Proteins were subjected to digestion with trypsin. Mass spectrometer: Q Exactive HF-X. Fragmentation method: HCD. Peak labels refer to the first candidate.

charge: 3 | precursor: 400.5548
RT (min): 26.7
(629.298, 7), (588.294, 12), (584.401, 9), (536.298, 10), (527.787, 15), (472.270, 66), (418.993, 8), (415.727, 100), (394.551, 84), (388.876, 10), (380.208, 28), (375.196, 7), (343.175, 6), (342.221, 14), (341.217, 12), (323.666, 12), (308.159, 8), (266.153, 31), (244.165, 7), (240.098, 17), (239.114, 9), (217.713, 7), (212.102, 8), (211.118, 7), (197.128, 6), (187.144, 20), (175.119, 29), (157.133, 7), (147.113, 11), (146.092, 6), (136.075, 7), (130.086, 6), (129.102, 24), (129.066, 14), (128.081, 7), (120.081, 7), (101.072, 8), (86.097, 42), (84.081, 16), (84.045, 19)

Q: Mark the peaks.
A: y7++ 415.727 | precursor-H2O+++ 394.551 | y8++ 472.270 | L/I immonium 86.097 | y4++ 266.153 | y1 175.119 | y6++ 380.208 | E-H2O immonium 84.045 | b2-NH3 240.098 | y9-NH3++ 527.787 | y5++ 323.666 | y9++ 536.298 | b2-H2O 239.114 | a1 101.072 | y5-NH3 629.298 | y3 375.196

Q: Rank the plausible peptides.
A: QQIALDRAER 99%

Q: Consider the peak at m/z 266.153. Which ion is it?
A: Peak m/z 266.153 -> y4++: the last 4 residues (RAER), charge 2+.

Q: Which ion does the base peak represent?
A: Ion y7++ is the peak at m/z 415.727: the last 7 residues (ALDRAER), charge 2+.

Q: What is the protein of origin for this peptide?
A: UBX domain-containing protein 4 (Ubxn4, Q8VCH8), residues 269 to 278.